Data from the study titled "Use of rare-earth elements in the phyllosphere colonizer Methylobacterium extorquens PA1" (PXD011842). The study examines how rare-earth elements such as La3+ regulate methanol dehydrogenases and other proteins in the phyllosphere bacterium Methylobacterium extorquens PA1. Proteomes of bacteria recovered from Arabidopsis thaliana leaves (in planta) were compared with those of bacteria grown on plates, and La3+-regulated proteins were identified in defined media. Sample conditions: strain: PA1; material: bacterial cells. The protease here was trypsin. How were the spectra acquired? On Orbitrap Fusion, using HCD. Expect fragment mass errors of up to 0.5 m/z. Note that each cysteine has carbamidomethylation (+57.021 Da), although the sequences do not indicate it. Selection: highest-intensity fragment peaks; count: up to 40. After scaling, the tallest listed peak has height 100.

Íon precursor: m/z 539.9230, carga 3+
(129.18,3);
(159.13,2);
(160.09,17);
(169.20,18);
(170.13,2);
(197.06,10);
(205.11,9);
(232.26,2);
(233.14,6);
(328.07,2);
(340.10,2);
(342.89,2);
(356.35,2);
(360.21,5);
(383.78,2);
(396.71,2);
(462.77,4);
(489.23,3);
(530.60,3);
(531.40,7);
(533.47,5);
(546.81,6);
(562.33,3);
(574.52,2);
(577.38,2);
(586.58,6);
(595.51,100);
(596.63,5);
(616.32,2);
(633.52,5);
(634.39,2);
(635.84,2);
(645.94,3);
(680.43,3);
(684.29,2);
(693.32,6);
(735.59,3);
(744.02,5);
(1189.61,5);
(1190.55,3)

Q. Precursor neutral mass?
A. A neutral mass of 1616.747 Da follows from (m/z − 1.00728) × 3.

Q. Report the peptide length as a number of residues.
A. The peptide is 15 residues long.

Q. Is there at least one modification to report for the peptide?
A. Nope.

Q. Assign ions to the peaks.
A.
360.21,y3 +GRK
562.33,y5 +SD
633.52,y6 +A
489.23,y9^2 +DTQ
546.81,y10^2 +D
1189.61,y11 +P
595.51,y11^2
693.32,y13^2 +PV
744.02,y14^2 +T
233.14,b2 +MT
129.18,y1-H2O
205.11,a2
634.39,y6 isotope
1190.55,y11 isotope

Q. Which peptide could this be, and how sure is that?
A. MTPVPDDTQASDGRK
How sure: confident, 99%
Runners-up: -

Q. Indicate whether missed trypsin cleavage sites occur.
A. n = 1; after R14.

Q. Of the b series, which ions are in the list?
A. b2.

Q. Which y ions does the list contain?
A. y3, y5, y6, y9, y10, y11, y13 and y14.

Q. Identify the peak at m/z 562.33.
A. m/z 562.33 is due to y5, that is, the last 5 residues (SDGRK), charge 1+.